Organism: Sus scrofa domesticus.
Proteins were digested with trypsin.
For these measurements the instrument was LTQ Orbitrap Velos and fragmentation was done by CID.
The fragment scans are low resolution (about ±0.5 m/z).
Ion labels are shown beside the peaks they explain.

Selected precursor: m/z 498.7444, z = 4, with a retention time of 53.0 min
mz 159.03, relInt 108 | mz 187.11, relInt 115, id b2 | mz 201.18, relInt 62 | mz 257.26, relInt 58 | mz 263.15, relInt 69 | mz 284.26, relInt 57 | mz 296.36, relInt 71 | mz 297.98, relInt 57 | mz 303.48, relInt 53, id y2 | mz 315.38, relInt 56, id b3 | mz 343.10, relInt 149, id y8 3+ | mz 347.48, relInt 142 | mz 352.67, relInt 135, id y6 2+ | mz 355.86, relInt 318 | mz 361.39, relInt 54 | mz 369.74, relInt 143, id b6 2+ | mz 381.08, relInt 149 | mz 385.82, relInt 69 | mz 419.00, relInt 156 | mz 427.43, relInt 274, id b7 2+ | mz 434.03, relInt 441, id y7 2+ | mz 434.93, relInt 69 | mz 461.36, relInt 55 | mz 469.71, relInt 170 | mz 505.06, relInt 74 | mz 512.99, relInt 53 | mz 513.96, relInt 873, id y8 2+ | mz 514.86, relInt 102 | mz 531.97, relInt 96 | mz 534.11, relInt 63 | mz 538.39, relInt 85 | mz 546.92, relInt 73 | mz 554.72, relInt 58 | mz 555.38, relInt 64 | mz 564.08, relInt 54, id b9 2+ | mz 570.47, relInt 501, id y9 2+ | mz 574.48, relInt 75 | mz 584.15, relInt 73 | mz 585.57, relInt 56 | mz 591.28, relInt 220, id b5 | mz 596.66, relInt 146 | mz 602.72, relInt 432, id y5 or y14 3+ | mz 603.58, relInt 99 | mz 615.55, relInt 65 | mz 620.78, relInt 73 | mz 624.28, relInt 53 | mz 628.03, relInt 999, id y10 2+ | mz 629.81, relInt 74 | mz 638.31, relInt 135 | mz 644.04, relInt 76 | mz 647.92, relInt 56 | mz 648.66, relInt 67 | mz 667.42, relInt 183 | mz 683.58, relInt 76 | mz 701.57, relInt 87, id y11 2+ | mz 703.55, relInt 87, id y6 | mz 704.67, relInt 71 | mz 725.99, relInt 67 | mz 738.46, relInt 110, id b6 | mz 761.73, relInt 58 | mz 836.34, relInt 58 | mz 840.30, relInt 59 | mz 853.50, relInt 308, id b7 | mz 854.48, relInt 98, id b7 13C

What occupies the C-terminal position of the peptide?
That is arginine (R).

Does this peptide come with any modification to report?
Yes, the following: oxidation on M4 and carbamidomethylation on C9.

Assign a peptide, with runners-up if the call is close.
DAKM[Oxidation]EFDIC[Carbamidomethyl]YTSVLKR
P(correct): 99%
Competing matches: none found